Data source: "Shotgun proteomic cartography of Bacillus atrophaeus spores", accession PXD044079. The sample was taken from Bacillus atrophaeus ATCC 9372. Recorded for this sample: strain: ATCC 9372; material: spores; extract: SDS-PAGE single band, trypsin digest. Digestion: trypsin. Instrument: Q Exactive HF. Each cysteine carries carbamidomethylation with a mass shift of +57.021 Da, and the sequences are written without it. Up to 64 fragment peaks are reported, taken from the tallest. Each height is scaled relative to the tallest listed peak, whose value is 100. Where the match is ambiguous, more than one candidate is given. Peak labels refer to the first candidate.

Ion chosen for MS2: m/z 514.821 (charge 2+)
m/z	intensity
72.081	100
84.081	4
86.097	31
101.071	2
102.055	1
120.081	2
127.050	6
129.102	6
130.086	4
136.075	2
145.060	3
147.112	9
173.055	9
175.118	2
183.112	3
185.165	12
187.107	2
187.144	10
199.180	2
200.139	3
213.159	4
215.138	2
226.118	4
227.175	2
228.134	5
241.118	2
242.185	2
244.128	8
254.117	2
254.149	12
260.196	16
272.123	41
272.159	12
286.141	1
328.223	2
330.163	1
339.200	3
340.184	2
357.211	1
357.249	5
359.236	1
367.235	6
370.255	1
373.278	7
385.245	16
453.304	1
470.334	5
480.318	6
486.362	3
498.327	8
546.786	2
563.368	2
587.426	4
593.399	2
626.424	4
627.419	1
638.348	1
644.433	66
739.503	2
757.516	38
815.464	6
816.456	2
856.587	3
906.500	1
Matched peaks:
72.08: imm(V)
644.43: y_6
272.12: b_3
757.52: y_7
86.10: imm(L/I)
385.25: LGTL internal
260.20: y_2
185.17: VL-CO internal
272.16: LGT internal
254.15: LGT-H2O internal
187.14: TL-CO internal
173.06: b_2
147.11: y_1
244.13: a_3
373.28: y_3
129.10: y_1-H2O
213.16: VL internal
130.09: y_1-NH3
626.42: y_6-H2O
84.08: imm(K-NH3)
145.06: a_2
486.36: y_4
856.59: y_8
199.18: LI-CO internal
215.14: TL internal
227.18: LI internal
739.50: y_7-H2O
328.22: TLI internal
242.19: y_2-H2O
370.26: y_7-H2O++
638.35: b_7-H2O
Peptide candidates: {"GDVLGTLILK": 0.99}
Chemical formula: C47H85N11O14
Matched intensity: 81%
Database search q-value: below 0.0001
Organism: Bacillus atrophaeus
Observed mass: 1027.627 Da